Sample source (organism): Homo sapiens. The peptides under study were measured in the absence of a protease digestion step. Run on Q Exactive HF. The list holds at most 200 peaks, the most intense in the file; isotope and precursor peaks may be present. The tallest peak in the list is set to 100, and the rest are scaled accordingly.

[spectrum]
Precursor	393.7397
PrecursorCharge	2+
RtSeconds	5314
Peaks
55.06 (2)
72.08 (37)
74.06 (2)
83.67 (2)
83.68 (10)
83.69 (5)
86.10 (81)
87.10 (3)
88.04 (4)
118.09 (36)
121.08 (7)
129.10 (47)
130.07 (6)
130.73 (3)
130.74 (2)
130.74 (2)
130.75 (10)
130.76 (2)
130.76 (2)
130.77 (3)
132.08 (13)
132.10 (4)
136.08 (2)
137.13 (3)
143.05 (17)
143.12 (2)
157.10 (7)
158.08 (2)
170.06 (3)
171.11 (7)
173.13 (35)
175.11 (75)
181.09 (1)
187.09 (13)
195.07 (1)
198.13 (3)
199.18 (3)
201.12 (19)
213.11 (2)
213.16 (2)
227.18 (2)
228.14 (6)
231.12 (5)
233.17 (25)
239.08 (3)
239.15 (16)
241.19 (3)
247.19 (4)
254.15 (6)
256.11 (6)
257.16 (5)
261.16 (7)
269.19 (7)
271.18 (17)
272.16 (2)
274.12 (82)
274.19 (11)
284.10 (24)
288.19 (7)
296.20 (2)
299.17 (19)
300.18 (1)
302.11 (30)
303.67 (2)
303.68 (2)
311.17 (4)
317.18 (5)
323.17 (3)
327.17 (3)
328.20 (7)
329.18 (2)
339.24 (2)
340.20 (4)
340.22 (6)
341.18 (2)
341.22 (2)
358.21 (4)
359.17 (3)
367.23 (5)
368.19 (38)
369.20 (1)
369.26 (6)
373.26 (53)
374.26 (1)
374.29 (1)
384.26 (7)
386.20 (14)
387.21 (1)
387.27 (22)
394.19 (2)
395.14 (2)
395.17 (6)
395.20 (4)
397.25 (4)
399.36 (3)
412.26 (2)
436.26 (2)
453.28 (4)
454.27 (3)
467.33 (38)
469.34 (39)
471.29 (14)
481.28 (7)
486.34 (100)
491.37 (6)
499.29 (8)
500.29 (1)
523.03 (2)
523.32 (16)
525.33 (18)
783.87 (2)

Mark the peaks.
y1+ +V at 118.09; y2+ +G at 175.11; y3+ +I at 288.19; b2+ +SL at 201.12; b3+ +A at 272.16; b4+ +G at 329.18; b5+ +G at 386.20; b6+ +I at 499.29; y2-H2O+ at 157.10; b3-H2O+ at 254.15; b4-H2O+ at 311.17; b5-H2O+ at 368.19; b6-H2O+ at 481.28; a2+ at 173.13; a5+ at 358.21; a6+ at 471.29; internal GGI at 228.14; internal LAGG at 299.17; internal GGII at 341.22; immonium V at 72.08; immonium L/I at 86.10; immonium L/I isotope at 87.10; internal LAGG isotope at 300.18; b5-H2O+ isotope at 369.20; b5+ isotope at 387.21; b6+ isotope at 500.29

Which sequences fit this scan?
{"SLAGGIIGV": "high, 99%"}